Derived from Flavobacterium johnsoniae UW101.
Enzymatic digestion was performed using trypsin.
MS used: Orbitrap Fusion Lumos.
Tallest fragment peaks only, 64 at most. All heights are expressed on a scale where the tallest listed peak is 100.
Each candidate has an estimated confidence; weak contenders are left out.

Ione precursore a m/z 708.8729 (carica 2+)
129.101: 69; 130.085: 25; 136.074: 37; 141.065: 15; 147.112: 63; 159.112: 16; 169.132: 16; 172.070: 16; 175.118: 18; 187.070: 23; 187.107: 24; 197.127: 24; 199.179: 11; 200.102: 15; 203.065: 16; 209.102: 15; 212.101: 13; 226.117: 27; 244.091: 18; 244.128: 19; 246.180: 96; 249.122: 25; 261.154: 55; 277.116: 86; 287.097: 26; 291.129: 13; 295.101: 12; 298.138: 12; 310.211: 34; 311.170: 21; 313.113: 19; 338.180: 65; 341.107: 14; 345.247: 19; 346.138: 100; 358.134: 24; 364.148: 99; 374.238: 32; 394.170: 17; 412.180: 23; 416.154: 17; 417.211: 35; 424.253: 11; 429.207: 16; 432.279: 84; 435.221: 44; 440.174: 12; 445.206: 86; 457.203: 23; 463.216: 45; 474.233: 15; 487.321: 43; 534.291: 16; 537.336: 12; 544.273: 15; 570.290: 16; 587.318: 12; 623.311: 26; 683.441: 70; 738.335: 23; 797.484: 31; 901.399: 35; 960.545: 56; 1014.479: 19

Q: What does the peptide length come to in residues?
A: 13 residues in total.

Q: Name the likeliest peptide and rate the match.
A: ADGNVYNPVLLNK
Certainty: 99%
Other candidates: none

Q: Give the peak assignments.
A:
| m/z | ion |
|---|---|
| 129.101 | y1-H2O |
| 130.085 | y1-NH3 |
| 136.074 | Y immonium |
| 147.112 | y1 |
| 187.070 | b2 |
| 244.091 | b3 |
| 244.128 | y2-NH3 |
| 261.154 | y2 |
| 287.097 | int(DGN) |
| 310.211 | int(PVL) |
| 311.170 | int(NPV) |
| 341.107 | b4-NH3 |
| 358.134 | b4 |
| 374.238 | y3 |
| 424.253 | int(NPVL) |
| 429.207 | a5 |
| 440.174 | b5-NH3 |
| 457.203 | b5 |
| 474.233 | int(VYNP) |
| 487.321 | y4 |
| 537.336 | int(PVLLN) |
| 683.441 | y6 |
| 797.484 | y7 |
| 960.545 | y8 |
Probably mixed in: SDAQIYDGLDYR (2+, m/z 708.32): y1 175.118, b2 203.065, y2 338.180, y5 623.311, y6 738.335, y7 901.399, y8 1014.479